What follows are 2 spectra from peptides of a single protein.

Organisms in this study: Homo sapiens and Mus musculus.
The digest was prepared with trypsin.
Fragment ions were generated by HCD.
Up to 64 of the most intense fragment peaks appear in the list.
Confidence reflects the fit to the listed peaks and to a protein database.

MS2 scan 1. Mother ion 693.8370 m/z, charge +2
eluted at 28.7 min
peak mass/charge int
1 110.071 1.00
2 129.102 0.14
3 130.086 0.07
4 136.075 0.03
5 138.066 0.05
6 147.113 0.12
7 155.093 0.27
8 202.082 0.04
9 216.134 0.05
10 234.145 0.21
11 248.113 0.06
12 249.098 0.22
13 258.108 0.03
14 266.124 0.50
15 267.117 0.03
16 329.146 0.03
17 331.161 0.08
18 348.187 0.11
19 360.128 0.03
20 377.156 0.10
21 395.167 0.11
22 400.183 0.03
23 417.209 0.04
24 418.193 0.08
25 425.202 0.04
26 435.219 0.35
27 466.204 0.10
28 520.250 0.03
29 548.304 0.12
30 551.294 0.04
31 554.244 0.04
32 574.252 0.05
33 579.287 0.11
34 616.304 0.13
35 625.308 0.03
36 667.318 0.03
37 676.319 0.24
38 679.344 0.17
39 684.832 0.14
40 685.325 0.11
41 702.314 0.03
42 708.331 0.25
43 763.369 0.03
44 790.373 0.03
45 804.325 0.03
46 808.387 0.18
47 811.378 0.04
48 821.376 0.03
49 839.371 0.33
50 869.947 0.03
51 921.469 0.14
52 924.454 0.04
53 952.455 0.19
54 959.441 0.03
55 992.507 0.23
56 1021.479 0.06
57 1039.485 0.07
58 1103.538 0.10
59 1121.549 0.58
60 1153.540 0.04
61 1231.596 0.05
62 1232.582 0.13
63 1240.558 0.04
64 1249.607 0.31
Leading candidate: HQEALEMISNSK
Probability correct: 99%
Fragment matches:
| m/z | ion |
|---|---|
| 147.113 | y1 |
| 234.145 | y2 |
| 348.187 | y3 |
| 435.219 | y4 |
| 548.304 | y5 |
| 679.344 | y6 |
| 808.387 | y7 |
| 921.469 | y8 |
| 992.507 | y9 |
| 1121.549 | y10 |
| 1249.607 | y11 |
| 625.308 | y11(2+) |
| 266.124 | b2 |
| 395.167 | b3 |
| 466.204 | b4 |
| 579.287 | b5 |
| 708.331 | b6 |
| 839.371 | b7 |
| 952.455 | b8 |
| 1039.485 | b9 |
| 520.250 | b9(2+) |
| 1240.558 | b11 |
| 129.102 | y1-H2O |
| 130.086 | y1-NH3 |
| 216.134 | y2-H2O |
| 331.161 | y3-NH3 |
| 417.209 | y4-H2O |
| 418.193 | y4-NH3 |
| 790.373 | y7-H2O |
| 1103.538 | y10-H2O |
| 1231.596 | y11-H2O |
| 1232.582 | y11-NH3 |
| 616.304 | y11-H2O(2+) |
| 248.113 | b2-H2O |
| 249.098 | b2-NH3 |
| 377.156 | b3-H2O |
| 1021.479 | b9-H2O |
| 551.294 | a5 |
| 811.378 | a7 |
| 924.454 | a8 |
| 684.832 | precursor-H2O(2+) |
| 685.325 | precursor-NH3(2+) |
| 202.082 | int(SN) |
| 258.108 | int(QE) |
| 329.146 | int(QEA) |
| 110.071 | immonium H |

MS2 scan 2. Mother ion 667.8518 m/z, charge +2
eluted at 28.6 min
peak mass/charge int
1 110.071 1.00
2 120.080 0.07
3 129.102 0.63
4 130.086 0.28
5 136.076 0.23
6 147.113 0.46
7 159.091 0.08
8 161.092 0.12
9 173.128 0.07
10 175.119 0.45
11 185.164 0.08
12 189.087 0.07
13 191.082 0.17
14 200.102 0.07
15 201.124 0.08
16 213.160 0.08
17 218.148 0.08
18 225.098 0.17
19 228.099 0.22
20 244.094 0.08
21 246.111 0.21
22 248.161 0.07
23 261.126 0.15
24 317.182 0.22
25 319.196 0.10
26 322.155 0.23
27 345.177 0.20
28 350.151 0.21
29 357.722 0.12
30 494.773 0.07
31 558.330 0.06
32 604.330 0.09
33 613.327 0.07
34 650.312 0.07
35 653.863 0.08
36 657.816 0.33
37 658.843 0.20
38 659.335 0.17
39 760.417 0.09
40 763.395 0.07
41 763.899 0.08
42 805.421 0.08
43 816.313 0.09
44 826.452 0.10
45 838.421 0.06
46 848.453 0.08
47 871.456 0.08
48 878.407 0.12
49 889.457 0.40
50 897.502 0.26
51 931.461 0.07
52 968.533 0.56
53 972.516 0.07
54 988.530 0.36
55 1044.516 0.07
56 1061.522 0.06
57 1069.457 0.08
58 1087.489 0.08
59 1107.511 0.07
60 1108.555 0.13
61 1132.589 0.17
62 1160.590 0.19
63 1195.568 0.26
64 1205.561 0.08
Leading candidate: YWAAERVQGVR
Probability correct: 99%
Fragment matches:
| m/z | ion |
|---|---|
| 175.119 | y1 |
| 558.330 | y5 |
| 357.722 | y6(2+) |
| 350.151 | b2 |
| 1061.522 | b9 |
| 1160.590 | b10 |
| 826.452 | y7-NH3 |
| 897.502 | y8-NH3 |
| 968.533 | y9-NH3 |
| 322.155 | a2 |
| 1132.589 | a10 |
| 658.843 | precursor-H2O(2+) |
| 659.335 | precursor-NH3(2+) |
| 136.076 | immonium Y |
| 159.091 | immonium W |

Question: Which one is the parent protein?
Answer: Secernin-3 (Scrn3, Q3TMH2, Mus musculus).

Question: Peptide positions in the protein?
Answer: YWAAERVQGVR (172-182), HQEALEMISNSK (351-362).

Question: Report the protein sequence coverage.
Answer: The protein has 418 residues and they cover 23 of them (6%).